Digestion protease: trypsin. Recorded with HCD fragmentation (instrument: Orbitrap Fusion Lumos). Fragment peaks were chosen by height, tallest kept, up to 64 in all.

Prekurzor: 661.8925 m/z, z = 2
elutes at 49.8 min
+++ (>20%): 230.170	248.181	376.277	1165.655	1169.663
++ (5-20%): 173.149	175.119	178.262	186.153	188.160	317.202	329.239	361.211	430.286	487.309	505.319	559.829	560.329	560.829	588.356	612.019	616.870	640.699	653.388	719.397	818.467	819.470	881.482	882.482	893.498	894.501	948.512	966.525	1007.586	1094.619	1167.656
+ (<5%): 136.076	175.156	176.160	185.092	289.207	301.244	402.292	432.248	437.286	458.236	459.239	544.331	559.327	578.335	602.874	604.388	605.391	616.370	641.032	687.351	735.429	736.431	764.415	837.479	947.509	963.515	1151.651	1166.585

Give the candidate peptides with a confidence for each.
{"(+229.16)-SIGTMVEK(+229.16)": "confident, 99%"}

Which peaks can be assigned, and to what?
230.170 -> tag ion; 289.207 -> a1+; 317.202 -> b1+; 376.277 -> y1+; 402.292 -> a2+; 430.286 -> b2+; 487.309 -> b3+; 505.319 -> y2+; 588.356 -> b4+; 604.388 -> y3+; 719.397 -> b5+; 735.429 -> y4+; 818.467 -> b6+; 893.498 -> y6+; 947.509 -> b7+

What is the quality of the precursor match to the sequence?
The theoretical m/z is 661.8913, which gives an error of +1.8 ppm.

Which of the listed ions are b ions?
b1, b2, b3, b4, b5, b6 and b7.

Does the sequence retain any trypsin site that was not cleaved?
No missed sites.